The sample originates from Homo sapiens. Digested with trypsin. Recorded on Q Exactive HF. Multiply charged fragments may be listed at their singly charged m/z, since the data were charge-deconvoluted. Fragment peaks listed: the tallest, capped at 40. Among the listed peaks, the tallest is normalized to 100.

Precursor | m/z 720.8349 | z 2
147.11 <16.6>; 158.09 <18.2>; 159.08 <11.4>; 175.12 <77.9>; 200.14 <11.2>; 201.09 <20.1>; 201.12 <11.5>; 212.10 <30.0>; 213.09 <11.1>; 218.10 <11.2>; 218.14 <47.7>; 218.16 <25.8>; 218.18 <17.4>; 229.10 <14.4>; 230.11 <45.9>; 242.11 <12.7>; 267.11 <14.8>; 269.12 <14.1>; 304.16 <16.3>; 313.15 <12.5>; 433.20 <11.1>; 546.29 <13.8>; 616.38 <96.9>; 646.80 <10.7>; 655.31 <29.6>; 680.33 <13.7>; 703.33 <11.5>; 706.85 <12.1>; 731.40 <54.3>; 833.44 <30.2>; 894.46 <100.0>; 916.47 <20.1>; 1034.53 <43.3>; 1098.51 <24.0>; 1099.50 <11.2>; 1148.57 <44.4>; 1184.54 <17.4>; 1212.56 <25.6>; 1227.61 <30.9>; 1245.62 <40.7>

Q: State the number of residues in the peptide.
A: A total of 13 residues.

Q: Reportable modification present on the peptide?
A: Yes. On the peptide: oxidation on M5.

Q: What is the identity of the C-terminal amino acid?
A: Arginine, written R.

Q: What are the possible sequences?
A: MPNGM(+15.99)YDGSALIR
Assignment confidence: very high

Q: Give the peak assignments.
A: y1-NH3 158.09; internal SA 159.08; y1 175.12; internal PN 212.10; b2 229.10; internal PNG 269.12; y6 616.38; y12-NH3^2 646.80; y12^2 655.31; y7 731.40; y8 894.46; y10 1098.51; y11 1212.56; y12-CH4SO 1245.62

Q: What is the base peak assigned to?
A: m/z 894.46 is labelled y8, which refers to the last 8 residues (YDGSALIR), charge 1+.

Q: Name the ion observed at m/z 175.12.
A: The identity of the m/z 175.12 peak is y1: the last residue (R), charge 1+.

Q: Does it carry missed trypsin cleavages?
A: None.